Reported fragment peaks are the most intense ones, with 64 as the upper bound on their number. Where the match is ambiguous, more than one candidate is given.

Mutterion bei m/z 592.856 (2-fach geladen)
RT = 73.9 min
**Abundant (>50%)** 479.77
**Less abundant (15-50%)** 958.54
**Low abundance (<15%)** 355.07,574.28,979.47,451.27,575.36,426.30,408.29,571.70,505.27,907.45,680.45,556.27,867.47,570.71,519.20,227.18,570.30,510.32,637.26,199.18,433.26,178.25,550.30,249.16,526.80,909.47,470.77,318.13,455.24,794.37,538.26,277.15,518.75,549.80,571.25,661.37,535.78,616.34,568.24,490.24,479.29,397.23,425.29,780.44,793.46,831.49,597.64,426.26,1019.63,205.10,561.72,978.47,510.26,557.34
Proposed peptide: ILPSLRPELF (0.90)
PTMs: none | Chemical formula: C57H93N13O14 | Calculated monoisotopic mass: 1183.6965 Da | Bond coverage: 4 of 9 | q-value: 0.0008 | Protein's organism: Homo sapiens | Order not fixed by the main ion series: P3-L5, P7-L9
Ion assignments: 479.77 = y8²⁺, 958.54 = y8, 505.27 = y4, 680.45 = b6, 227.18 = b2, 510.32 = b9²⁺, 199.18 = a2, 470.77 = y8-H2O²⁺, 661.37 = y5, 1019.63 = b9

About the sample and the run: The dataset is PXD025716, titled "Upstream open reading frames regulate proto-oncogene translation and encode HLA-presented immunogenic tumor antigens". The sample was prepared from Homo sapiens. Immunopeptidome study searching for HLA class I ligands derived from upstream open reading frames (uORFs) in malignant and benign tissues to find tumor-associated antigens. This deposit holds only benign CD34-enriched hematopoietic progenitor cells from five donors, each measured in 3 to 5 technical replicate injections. Sample conditions: material: CD34-enriched hematopoietic progenitor cells from mobilized blood; clinical group: benign (no hematological malignancy); extract: HLA class I peptides (W6/32 immunoaffinity); method: nano-LC-MS/MS, Orbitrap Fusion Lumos, CID, positive. The analysis was done without digesting the sample with a protease. Acquired with CID fragmentation.